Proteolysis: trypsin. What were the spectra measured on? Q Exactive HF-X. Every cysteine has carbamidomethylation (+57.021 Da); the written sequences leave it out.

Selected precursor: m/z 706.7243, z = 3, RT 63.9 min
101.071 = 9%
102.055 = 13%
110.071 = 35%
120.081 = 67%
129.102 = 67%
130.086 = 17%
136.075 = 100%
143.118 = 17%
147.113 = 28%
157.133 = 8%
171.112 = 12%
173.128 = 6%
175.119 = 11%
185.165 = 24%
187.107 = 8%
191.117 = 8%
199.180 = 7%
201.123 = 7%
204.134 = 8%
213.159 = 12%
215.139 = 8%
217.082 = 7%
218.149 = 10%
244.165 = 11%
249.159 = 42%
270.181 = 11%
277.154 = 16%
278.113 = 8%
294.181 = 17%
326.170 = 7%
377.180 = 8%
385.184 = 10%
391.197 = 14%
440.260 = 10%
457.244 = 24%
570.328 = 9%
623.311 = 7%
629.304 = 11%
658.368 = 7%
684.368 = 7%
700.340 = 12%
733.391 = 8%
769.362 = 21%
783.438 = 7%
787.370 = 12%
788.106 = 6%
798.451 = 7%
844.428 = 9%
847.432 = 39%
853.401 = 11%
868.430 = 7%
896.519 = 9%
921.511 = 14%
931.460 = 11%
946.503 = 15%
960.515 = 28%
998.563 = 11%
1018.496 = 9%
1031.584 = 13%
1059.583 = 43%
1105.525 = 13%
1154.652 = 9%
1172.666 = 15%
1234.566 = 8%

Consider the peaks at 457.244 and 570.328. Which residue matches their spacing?
The interval measures 113.084 and matches leucine or isoleucine (L/I), residue mass 113.084.

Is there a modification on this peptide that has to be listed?
No modification to report.

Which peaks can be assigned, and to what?
147.11 y_1 +K; 294.18 y_2 +F; 457.24 y_3 +Y; 570.33 y_4 +I; 733.39 y_5 +Y; 946.50 y_7 +VN; 921.51 y_15^2; 277.15 b_2 +YL; 847.43 b_7; 960.52 b_8 +L; 1059.58 b_9 +V; 1172.67 b_10 +L; 129.10 y_1-H2O; 130.09 y_1-NH3; 1154.65 b_10-H2O; 249.16 a_2; 1031.58 a_9; 173.13 internal LS-CO; 185.17 internal LV-CO; 201.12 internal LS; 213.16 internal LV; 278.11 internal NY; 377.18 internal VNY; 391.20 internal NYI; 102.06 Imm-E; 120.08 Imm-F; 136.08 Imm-Y

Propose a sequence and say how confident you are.
YLSPRTELVLVNYIYFK (very strong, 99%)
Apparently also in the isolation window: HTFSGVASVESSSGEAFHVGK (3+), giving 204.13 y_2; 440.26 y_4; 629.30 b_6; 658.37 y_6; 700.34 b_7; 787.37 b_8; 844.43 y_8; 931.46 y_9; 1018.50 y_10; 1105.53 y_11; 1234.57 y_12